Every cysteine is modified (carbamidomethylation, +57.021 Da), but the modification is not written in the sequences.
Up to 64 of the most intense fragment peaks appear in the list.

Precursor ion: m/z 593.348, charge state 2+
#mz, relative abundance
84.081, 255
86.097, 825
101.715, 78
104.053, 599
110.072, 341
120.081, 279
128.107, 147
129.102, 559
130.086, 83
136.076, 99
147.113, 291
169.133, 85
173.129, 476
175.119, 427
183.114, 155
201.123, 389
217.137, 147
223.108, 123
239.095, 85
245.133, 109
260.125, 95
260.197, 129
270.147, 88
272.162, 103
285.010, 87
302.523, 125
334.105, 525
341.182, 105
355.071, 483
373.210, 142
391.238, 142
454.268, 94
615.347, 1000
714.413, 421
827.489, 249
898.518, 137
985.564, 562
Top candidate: VTSALVPLTER, probability 0.99
Chemical formula: C52H92N14O17
Bonds covered: 6 of 10
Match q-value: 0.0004
Observed mass: 1184.681 Da
Marked peaks: y5 (615.347), Imm-L/I (86.097), y9 (985.564), a2 (173.129), y1 (175.119), y6 (714.413), b2 (201.123), y7 (827.489), b2-H2O (183.114), internal TSAL (373.210), y8 (898.518), b4-H2O (341.182), internal SAL (272.162), internal TSA (260.125), b5-H2O (454.268), b3-H2O (270.147)

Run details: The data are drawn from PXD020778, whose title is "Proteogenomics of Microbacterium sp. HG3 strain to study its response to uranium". Material from Microbacterium sp. was analysed. Enzyme used for proteolysis: trypsin. The instrument used was Q Exactive HF.